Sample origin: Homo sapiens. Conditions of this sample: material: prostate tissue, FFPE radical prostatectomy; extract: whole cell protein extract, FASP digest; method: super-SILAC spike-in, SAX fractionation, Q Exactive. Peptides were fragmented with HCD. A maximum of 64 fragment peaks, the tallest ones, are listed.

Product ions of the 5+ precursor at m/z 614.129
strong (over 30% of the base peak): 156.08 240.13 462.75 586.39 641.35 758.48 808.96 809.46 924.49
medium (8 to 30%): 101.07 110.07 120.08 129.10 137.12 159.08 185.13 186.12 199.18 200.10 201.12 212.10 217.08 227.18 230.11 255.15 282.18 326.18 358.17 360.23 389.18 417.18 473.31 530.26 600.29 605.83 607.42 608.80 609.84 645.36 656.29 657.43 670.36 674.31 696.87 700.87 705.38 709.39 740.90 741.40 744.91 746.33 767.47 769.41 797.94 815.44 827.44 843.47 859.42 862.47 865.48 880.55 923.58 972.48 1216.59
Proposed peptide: ASVPDGFLSELTQQLAQATGKPPQYIAVH (high, 90%)
Modified residues: none | Elemental formula: C138H216N36O43 | Calculated monoisotopic mass: 3065.5822 Da | Bond coverage: 11 of 28 | Protein: Macrophage migration inhibitory factor (MIF, P14174) | Organism: Homo sapiens | Observed mass: 3065.609 Da | Order not shown by the fragments: A1-S2, V3-F7, L8-L15, T19-K21, P23-I26
Interpreted peaks: Q immonium 101.07 | H immonium 110.07 | F immonium 120.08 | y1 156.08 | b2 159.08 | int. ATG-H2O 212.10 | int. ATG 230.11 | b3-H2O 240.13 | y2 255.15 | y3 326.18 | int. TQQ 358.17 | int. PQY 389.18 | int. PDGF 417.18 | y8²⁺ 462.75 | int. PDGFL 530.26 | y11²⁺ 605.83 | y12²⁺ 641.35 | int. PPQYIA 670.36 | b7 674.31 | y13-NH3²⁺ 696.87 | y13²⁺ 705.38 | y14²⁺ 740.90 | y14²⁺ isotope 741.40 | y7 827.44 | y8 924.49